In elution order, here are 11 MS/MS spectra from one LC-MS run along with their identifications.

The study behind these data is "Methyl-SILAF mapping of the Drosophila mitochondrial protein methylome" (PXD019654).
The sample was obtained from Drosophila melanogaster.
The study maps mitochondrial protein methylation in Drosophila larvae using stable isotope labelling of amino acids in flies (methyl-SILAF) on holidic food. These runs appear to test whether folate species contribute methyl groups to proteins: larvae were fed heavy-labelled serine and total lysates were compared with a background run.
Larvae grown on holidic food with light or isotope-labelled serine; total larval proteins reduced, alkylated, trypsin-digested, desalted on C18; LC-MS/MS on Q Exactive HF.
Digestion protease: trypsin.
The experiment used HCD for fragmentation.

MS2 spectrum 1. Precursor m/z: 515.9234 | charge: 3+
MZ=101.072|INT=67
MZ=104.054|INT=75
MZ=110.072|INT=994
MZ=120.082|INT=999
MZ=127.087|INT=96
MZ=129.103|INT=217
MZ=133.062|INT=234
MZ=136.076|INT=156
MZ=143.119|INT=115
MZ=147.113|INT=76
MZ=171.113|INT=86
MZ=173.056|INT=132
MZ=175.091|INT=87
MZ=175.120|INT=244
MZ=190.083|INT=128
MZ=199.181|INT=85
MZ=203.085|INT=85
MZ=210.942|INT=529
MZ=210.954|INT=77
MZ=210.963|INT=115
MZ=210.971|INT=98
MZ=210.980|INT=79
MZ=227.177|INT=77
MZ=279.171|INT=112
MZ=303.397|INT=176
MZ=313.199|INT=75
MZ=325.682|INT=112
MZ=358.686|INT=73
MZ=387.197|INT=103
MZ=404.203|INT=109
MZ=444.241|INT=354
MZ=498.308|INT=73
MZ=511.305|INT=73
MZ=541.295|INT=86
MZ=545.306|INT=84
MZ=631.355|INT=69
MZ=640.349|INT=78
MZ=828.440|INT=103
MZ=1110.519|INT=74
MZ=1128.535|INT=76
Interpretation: RGVMPHEYASHFI as its M+2 isotope - 98%
Order not shown by the fragments: R1-V3, H6-E7, Y8-S10, F12-I13
Peak annotations: 279.171: y(2), 313.199: b(3), 444.241: b(4), 541.295: b(5), 404.203: b(7)²⁺, 1128.535: b(10), 1110.519: b(10)-H2O, 104.054: imm(M), 110.072: imm(H), 120.082: imm(F), 136.076: imm(Y)

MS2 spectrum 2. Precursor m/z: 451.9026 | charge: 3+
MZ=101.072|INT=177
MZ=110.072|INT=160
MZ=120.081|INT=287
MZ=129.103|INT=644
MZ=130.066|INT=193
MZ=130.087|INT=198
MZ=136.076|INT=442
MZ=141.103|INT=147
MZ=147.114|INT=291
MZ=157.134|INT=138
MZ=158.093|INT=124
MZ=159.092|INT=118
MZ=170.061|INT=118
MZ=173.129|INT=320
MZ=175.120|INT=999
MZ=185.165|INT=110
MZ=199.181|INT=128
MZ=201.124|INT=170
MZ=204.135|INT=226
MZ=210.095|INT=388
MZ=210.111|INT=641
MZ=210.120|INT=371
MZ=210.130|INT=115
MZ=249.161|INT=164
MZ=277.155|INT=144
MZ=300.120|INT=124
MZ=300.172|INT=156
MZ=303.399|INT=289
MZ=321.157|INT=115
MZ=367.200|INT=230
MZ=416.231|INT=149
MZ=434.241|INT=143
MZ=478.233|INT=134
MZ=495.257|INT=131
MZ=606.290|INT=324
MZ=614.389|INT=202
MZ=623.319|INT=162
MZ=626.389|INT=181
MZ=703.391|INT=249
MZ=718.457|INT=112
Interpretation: IWSETLQQYGK as its M+1 isotope - 99%
Order not shown by the fragments: I1-W2, S3-L6
Peak annotations: 147.114: y(1), 204.135: y(2), 367.200: y(3), 495.257: y(4), 623.319: y(5), 300.172: b(2), 129.103: y(1)-H2O, 130.087: y(1)-NH3, 478.233: y(4)-NH3, 606.290: y(5)-NH3, 101.072: imm(Q), 136.076: imm(Y), 159.092: imm(W)

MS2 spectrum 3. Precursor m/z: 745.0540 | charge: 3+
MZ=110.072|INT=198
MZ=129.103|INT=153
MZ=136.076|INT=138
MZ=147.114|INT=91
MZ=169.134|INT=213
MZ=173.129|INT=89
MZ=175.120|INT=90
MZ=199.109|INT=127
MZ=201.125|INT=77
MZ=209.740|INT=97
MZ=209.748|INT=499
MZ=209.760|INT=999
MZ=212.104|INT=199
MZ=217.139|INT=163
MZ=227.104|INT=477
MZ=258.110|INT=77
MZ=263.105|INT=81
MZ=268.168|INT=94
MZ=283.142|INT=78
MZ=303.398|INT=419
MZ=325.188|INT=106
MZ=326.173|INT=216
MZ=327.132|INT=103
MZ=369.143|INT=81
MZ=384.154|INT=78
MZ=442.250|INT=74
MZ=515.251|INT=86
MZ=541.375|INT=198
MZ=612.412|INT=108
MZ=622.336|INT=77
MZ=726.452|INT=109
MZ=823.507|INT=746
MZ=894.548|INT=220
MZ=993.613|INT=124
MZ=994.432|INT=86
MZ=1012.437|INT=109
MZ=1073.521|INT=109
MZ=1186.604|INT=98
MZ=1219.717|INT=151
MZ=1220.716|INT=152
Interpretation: QEAGATGPNDAPEVAPNAPLLAK as its M+2 isotope - 90%
Protein: Mitochondrial import inner membrane translocase subunit TIM50-C (ttm50, Q9W4V8)
Order not shown by the fragments: Q1-E2, A3-A11, P12-E13, P19-A22
Peak annotations: 147.114: y(1), 541.375: y(5), 612.412: y(6), 726.452: y(7), 823.507: y(8), 894.548: y(9), 993.613: y(10), 1219.717: y(12), 258.110: b(2), 1012.437: b(11), 129.103: y(1)-H2O, 201.125: y(2)-NH3, 369.143: b(4)-NH3, 994.432: b(11)-H2O, 268.168: VAP internal, 283.142: APN internal, 326.173: PEV internal, 327.132: PND internal, 384.154: GPND internal, 1220.716: y(12) iso1

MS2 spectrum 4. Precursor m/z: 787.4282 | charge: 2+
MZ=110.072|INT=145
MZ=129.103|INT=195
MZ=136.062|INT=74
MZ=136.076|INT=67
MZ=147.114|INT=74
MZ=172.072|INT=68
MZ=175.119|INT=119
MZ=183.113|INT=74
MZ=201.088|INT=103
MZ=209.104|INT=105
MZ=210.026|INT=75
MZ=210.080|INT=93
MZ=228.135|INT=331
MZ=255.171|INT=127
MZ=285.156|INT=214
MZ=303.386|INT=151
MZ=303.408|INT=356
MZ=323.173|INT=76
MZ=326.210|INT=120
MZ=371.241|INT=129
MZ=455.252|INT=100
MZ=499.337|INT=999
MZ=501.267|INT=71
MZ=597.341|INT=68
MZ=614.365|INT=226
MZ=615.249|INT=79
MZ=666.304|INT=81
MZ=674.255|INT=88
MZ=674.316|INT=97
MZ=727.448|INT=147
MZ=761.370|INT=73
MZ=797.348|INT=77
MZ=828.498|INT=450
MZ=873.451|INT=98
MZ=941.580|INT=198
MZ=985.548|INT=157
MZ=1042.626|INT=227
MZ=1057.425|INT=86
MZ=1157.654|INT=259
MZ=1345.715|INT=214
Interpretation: INGMDTLTIDPVRK as its M+1 isotope - 99%
Protein: Carboxylic ester hydrolase (alpha-Est7, Q9VIB5)
Order not shown by the fragments: I1-N2, P11-R13
Peak annotations: 147.114: y(1), 499.337: y(4), 614.365: y(5), 727.448: y(6), 828.498: y(7), 941.580: y(8), 1042.626: y(9), 1157.654: y(10), 1345.715: y(12), 228.135: b(2), 285.156: b(3), 129.103: y(1)-H2O, 597.341: y(5)-NH3, 615.249: b(6)-NH3, 172.072: NG internal

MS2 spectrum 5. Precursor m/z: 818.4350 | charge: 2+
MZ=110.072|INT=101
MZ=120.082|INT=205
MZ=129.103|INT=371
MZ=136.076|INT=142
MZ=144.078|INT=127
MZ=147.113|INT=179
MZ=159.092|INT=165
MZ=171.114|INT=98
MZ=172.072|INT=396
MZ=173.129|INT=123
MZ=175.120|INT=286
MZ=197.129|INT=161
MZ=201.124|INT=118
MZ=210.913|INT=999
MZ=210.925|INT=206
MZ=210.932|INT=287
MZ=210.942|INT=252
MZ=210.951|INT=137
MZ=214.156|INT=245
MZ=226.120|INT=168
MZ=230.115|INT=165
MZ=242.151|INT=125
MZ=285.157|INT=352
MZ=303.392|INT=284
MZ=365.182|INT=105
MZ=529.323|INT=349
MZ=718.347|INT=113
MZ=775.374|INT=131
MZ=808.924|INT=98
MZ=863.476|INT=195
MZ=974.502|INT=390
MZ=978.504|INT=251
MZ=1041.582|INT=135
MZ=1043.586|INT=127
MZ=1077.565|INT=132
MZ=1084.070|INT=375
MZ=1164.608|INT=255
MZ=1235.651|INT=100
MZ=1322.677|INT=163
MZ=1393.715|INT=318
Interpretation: QIASASVDSFNVQIR as its M+1 isotope - 99%
Protein: Probable phenylalanine--tRNA ligase, mitochondrial (PheRS-m, O16129)
Order not shown by the fragments: Q1-I2, S9-I14
Peak annotations: 175.120: y(1), 863.476: y(7), 978.504: y(8), 1077.565: y(9), 1164.608: y(10), 1235.651: y(11), 1322.677: y(12), 1393.715: y(13), 242.151: b(2), 214.156: a(2), 808.924: precursor-H2O²⁺, 230.115: ASA internal, 120.082: imm(F)

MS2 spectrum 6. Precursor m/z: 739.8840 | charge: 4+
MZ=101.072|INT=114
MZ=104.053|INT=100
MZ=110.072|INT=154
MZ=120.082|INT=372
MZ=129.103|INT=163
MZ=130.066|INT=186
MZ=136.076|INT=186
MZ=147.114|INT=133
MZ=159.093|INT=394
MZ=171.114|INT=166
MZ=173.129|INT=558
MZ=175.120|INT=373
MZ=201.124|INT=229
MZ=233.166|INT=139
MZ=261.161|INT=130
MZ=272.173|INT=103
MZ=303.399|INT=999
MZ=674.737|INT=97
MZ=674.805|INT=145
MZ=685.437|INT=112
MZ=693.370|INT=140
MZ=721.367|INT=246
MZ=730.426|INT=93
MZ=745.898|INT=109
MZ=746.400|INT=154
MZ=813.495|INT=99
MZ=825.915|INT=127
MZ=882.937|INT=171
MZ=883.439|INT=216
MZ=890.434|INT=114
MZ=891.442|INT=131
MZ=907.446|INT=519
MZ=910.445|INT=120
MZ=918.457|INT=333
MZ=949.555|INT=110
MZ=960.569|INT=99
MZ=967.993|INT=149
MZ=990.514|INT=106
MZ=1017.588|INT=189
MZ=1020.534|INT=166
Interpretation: QLHDINWIVANC(cam)STPANYYHILRR as its M+2 isotope - 90%
Protein: 2-oxoglutarate dehydrogenase, mitochondrial (Ogdh1, A8JNU6)
Order not shown by the fragments: Q1-N6, S13-R23
Peak annotations: 175.120: y(1), 745.898: y(12)²⁺, 825.915: y(13)²⁺, 882.937: y(14)²⁺, 918.457: y(15)²⁺, 967.993: y(16)²⁺, 721.367: b(6), 907.446: b(7), 1020.534: b(8), 101.072: a(1), 693.370: a(6), 110.072: imm(H), 136.076: imm(Y), 159.093: imm(W), 746.400: y(12)²⁺ iso1, 883.439: y(14)²⁺ iso1

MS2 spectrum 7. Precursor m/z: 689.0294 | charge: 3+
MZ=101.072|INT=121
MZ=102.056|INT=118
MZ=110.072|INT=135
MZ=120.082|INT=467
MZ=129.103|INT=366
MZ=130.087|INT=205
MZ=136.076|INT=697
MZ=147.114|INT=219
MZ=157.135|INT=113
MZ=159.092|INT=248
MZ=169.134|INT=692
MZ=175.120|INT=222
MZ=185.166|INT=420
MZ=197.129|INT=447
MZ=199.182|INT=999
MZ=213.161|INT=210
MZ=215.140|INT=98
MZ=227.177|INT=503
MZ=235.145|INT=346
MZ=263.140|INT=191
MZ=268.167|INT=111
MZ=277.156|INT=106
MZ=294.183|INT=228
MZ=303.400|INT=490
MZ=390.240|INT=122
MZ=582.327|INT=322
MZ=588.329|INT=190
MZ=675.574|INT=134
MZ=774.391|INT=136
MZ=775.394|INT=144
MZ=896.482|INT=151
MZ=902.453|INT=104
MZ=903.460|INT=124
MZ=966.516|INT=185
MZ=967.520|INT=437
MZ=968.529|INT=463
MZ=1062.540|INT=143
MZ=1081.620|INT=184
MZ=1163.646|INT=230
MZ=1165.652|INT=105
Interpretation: LLYVVDNGQADHFNALFK as its M+1 isotope - 85% or none of these - 15%
Protein: Probable arginine--tRNA ligase, mitochondrial (ArgRS-m, Q8SXK2)
Order not shown by the fragments: V4-Q9, A10-L16
Peak annotations: 147.114: y(1), 294.183: y(2), 1062.540: y(9), 227.177: b(2), 390.240: b(3), 129.103: y(1)-H2O, 130.087: y(1)-NH3, 277.156: y(2)-NH3, 199.182: a(2), 101.072: imm(Q), 110.072: imm(H), 120.082: imm(F), 136.076: imm(Y)

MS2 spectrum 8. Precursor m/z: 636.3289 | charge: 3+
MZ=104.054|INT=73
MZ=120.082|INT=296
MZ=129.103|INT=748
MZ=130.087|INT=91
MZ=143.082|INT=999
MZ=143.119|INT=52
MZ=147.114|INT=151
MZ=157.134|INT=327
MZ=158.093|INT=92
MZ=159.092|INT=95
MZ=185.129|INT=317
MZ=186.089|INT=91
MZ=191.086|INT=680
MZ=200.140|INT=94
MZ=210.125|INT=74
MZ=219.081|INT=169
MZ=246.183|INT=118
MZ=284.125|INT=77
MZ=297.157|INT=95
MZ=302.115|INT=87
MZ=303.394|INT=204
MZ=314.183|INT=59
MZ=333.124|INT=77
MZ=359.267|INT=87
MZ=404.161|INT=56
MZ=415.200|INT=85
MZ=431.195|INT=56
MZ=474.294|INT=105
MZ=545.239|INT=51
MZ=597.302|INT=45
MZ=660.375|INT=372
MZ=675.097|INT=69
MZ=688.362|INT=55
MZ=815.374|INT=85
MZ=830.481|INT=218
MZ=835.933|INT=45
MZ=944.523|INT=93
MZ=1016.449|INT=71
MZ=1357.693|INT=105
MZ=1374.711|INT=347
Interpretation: SMNAKPGEFNGLWDIVK as its M+1 isotope - 99%
Protein: BcDNA.GH02431 (Dic1, Q9Y166)
Order not shown by the fragments: S1-M2, P6-E8, G11-L12
Peak annotations: 147.114: y(1), 246.183: y(2), 359.267: y(3), 474.294: y(4), 660.375: y(5), 830.481: y(7), 944.523: y(8), 1374.711: y(12), 219.081: b(2), 333.124: b(3), 404.161: b(4), 815.374: b(8), 129.103: y(1)-H2O, 130.087: y(1)-NH3, 1357.693: y(12)-NH3, 835.933: y(15)-NH3²⁺, 191.086: a(2), 158.093: NA-CO internal, 186.089: NA internal, 200.140: AK internal, 284.125: PGE internal, 302.115: WD internal, 314.183: NAK internal, 415.200: LWD internal, 431.195: PGEF internal, 545.239: PGEFN internal, 104.054: imm(M), 120.082: imm(F), 159.092: imm(W)

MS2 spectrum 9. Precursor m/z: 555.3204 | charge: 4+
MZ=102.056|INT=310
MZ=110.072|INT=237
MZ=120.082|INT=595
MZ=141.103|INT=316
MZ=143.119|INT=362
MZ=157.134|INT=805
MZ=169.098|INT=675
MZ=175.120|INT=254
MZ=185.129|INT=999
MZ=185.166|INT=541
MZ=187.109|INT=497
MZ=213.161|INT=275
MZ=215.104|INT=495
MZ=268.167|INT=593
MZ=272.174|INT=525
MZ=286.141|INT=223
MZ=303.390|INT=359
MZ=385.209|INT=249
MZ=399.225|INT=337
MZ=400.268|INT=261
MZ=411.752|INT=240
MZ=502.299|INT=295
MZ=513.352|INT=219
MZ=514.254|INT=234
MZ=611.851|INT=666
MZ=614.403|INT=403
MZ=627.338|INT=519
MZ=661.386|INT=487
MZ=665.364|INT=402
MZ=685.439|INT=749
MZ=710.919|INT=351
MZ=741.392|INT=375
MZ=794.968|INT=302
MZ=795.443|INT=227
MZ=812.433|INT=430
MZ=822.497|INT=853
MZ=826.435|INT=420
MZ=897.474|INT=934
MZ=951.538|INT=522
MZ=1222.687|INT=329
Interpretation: IAVDVEPAVVSALEHATLKPR as its M+3 isotope - 99%
Protein: RE01590p (Dmel\CG13126, Q9VL60)
Order not shown by the fragments: I1-A2, V3-D4, V5-E6, P7-A8, S11-L13
Peak annotations: 175.120: y(1), 272.174: y(2), 400.268: y(3), 513.352: y(4), 614.403: y(5), 685.439: y(6), 822.497: y(7), 411.752: y(7)²⁺, 951.538: y(8), 1222.687: y(11), 611.851: y(11)²⁺, 661.386: y(12)²⁺, 710.919: y(13)²⁺, 794.968: y(15)²⁺, 185.129: b(2), 399.225: b(4), 627.338: b(6), 157.134: a(2), 141.103: PA-CO internal, 169.098: PA internal, 187.109: VS internal, 215.104: VD internal, 268.167: PAV internal, 286.141: AVD internal, 385.209: AVDV internal, 102.056: imm(E), 110.072: imm(H)

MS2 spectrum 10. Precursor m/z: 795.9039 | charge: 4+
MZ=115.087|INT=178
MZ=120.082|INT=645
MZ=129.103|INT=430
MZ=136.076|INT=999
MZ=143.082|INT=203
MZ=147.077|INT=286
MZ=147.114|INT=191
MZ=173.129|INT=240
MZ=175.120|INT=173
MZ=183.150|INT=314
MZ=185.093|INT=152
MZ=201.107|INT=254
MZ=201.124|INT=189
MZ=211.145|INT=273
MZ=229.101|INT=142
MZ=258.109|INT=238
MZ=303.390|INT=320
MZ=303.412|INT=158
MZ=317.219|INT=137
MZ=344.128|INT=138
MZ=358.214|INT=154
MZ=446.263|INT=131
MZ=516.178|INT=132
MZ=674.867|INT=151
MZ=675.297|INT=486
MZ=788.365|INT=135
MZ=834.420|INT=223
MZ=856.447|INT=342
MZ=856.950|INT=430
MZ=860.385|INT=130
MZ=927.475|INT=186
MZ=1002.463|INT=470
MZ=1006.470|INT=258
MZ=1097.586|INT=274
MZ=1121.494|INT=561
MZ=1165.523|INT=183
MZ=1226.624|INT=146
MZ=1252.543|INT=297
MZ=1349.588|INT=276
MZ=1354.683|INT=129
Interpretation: AADLKEC(cam)VDYVTTPLFQEGLC(cam)AHLEGLK as its M+3 isotope - 90%
Order not shown by the fragments: L4-C7, V8-D9, V11-T13, P14-F16, G19-L20, C21-L24, G26-L27
Peak annotations: 147.114: y(1), 317.219: y(3), 446.263: y(4), 927.475: y(8), 1097.586: y(10), 1226.624: y(11), 1354.683: y(12), 856.447: y(15)²⁺, 143.082: b(2), 258.109: b(3), 788.365: b(7), 1002.463: b(9), 1165.523: b(10), 129.103: y(1)-H2O, 115.087: a(2), 173.129: VT-CO internal, 183.150: PL-CO internal, 201.124: VT internal, 211.145: PL internal, 358.214: PLF internal, 120.082: imm(F), 136.076: imm(Y), 856.950: y(15)²⁺ iso1

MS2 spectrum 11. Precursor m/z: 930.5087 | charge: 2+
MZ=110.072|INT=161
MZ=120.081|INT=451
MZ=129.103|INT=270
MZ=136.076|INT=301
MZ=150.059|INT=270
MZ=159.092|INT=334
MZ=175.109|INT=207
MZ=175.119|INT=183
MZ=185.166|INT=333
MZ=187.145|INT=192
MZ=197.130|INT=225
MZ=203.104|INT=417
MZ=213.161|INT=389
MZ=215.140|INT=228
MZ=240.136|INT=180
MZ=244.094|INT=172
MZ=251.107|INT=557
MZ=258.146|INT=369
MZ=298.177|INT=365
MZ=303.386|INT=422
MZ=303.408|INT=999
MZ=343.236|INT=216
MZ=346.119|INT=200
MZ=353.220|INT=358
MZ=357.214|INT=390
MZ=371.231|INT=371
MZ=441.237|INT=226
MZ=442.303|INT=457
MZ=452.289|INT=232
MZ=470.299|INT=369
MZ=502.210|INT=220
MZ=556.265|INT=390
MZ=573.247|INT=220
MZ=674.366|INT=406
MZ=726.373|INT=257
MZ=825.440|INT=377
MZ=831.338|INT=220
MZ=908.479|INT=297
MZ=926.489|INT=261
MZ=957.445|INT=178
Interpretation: VLTGVPTLEDLGVTLTTM - 90%
Error: +3.6 ppm
Order not shown by the fragments: V1-L2, T3-G4, P6-T16
Peak annotations: 150.059: y(1), 251.107: y(2), 213.161: b(2), 371.231: b(4), 470.299: b(5), 353.220: b(4)-H2O, 452.289: b(5)-H2O, 185.166: a(2), 343.236: a(4), 442.303: a(5), 240.136: TGV-H2O internal, 258.146: TGV internal, 298.177: VPT internal, 441.237: PTLE internal, 556.265: PTLED internal